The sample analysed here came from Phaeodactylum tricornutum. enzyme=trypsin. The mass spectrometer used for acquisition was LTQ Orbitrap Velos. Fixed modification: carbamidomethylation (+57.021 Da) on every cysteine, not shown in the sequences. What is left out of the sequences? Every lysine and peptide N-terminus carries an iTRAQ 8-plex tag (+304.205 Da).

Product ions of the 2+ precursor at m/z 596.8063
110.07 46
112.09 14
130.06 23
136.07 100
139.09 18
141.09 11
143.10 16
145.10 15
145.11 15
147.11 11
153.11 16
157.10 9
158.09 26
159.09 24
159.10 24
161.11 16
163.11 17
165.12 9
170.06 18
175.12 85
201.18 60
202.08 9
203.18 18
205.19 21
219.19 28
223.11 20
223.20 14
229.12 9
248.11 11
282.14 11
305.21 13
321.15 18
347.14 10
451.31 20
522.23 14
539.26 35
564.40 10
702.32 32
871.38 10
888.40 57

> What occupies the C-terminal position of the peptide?
Arginine [R].

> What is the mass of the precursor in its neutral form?
The value is 1191.598 Da, the product of (m/z − 1.00728) and 2.

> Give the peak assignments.
- R-17 immonium, 112.09
- Y immonium, 136.07
- y1-17, 158.09
- W immonium, 159.09
- y1, 175.12
- intact tag, 305.21
- y2-17, 321.15
- y5-17, 522.23
- y5, 539.26
- y6, 702.32

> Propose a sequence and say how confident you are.
WYGGSYR, very likely, 95%

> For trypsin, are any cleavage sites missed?
No missed sites.

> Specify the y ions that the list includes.
y1, y5 and y6.

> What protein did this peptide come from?
40S ribosomal protein S19 (PTTT1_LOCUS40327, A0A8J9X714), residues 82 to 88.